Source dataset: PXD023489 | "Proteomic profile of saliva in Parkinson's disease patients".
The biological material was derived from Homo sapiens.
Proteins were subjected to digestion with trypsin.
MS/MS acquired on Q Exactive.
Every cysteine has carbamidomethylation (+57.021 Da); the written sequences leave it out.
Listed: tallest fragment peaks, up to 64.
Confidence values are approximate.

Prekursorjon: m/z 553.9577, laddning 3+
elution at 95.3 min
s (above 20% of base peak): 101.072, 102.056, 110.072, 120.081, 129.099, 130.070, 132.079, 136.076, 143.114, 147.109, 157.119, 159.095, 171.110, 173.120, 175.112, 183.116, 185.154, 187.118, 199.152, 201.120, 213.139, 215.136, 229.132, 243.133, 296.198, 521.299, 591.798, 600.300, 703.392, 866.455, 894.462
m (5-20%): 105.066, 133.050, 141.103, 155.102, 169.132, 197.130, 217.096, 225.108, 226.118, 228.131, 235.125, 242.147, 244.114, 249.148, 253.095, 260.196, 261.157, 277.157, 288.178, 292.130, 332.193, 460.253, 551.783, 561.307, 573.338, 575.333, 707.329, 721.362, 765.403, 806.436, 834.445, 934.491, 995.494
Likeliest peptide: VTLFPPSSEELQANK
Confidence: 0.98
PTMs: none
Chemical formula: C74H118N18O25
Precursor error: -0.2 ppm
Cleavages seen: 5 of 14
Observed mass: 1658.851 Da
Termini: one end was not made by the enzyme
Order not shown by the fragments: V1-F4, P5-E10, N14-K15
Peaks accounted for:
  120.081 imm F
  102.056 imm E
  183.116 b2-18
  101.072 imm Q
  600.300 y11(2+)
  296.198 b3-18
  261.157 y2
  460.253 y4
  573.338 y5
  332.193 y3